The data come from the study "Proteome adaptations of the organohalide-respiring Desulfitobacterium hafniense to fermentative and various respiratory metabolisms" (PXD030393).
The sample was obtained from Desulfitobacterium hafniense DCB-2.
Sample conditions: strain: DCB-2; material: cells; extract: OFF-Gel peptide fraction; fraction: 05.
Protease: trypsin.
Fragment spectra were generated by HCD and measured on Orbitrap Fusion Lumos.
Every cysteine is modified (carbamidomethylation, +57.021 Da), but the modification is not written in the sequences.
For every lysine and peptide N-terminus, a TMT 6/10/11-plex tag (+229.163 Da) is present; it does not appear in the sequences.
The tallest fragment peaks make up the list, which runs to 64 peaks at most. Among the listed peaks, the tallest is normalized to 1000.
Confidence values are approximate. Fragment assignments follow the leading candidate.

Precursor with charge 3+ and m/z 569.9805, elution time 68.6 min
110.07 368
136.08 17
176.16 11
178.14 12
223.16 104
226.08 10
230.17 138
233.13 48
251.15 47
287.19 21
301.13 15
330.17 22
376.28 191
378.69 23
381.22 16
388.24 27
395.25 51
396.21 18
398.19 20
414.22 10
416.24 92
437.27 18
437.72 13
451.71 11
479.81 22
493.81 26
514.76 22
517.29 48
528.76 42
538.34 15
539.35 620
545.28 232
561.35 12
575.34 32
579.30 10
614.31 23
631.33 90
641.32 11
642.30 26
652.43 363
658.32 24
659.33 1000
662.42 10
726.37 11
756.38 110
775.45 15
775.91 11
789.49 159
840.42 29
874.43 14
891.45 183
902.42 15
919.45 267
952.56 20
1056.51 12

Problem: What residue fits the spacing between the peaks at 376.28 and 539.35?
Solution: gap=163.07; residue=tyrosine (Y); residue mass=163.06

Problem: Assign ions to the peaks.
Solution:
659.33,b4
539.35,y2
110.07,imm(H)
652.43,y3
919.45,b6
545.28,b3
376.28,y1
891.45,a6
789.49,y4
230.17,intact tag
756.38,b5
223.16,internal-HI-CO
416.24,b2
631.33,a4
395.25,y4 2+
517.29,a3
251.15,internal-HI
528.76,b7 2+
388.24,a2
642.30,b4-NH3
658.32,b9-NH3 2+
287.19,b1
952.56,y5
398.19,internal-PYH
136.08,imm(Y)
902.42,b6-NH3
301.13,internal-YH
1056.51,b7
641.32,b4-H2O
414.22,internal-YHI

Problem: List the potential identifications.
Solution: GEENPYHIYK
Confidence in the match: 0.99

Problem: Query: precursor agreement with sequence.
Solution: The mass error is +9.5 ppm, as the calculated m/z is 569.9751.